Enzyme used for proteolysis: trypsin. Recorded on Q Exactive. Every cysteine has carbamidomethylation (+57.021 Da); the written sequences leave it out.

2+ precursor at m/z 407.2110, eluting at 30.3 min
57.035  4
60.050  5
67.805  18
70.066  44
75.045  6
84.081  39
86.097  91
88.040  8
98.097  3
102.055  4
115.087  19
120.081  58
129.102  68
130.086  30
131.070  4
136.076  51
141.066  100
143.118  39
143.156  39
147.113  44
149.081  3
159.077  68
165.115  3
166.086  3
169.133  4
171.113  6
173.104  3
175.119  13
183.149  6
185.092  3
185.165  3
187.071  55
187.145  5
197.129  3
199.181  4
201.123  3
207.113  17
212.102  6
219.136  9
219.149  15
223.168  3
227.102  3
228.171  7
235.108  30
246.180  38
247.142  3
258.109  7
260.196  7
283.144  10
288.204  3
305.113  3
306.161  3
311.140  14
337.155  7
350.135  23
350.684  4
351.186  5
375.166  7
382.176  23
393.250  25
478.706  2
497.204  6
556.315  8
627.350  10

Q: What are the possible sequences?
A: ADAYFVK
Match probability: 0.99

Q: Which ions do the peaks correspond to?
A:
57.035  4 ?
60.050  5 ?
67.805  18 ?
70.066  44 ?
75.045  6 ?
84.081  39 imm. K-NH3
86.097  91 ?
88.040  8 imm. D
98.097  3 ?
102.055  4 ?
115.087  19 ?
120.081  58 imm. F
129.102  68 y1-H2O
130.086  30 y1-NH3
131.070  4 ?
136.076  51 imm. Y
141.066  100 ?
143.118  39 ?
143.156  39 ?
147.113  44 y1
149.081  3 ?
159.077  68 a2
165.115  3 ?
166.086  3 ?
169.133  4 ?
171.113  6 ?
173.104  3 ?
175.119  13 ?
183.149  6 ?
185.092  3 ?
185.165  3 ?
187.071  55 b2
187.145  5 ?
197.129  3 ?
199.181  4 ?
201.123  3 ?
207.113  17 ?
212.102  6 ?
219.136  9 ?
219.149  15 ?
223.168  3 ?
227.102  3 ?
228.171  7 y2-H2O
235.108  30 ?
246.180  38 y2
247.142  3 ?
258.109  7 b3
260.196  7 ?
283.144  10 ?
288.204  3 ?
305.113  3 ?
306.161  3 ?
311.140  14 ?
337.155  7 ?
350.135  23 internal DAY
350.684  4 ?
351.186  5 ?
375.166  7 ?
382.176  23 internal AYF
393.250  25 y3
478.706  2 ?
497.204  6 internal DAYF
556.315  8 y4
627.350  10 y5

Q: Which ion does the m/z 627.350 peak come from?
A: m/z 627.350 = y5; the last 5 residues (AYFVK), charge 1+.

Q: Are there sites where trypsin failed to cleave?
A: None present.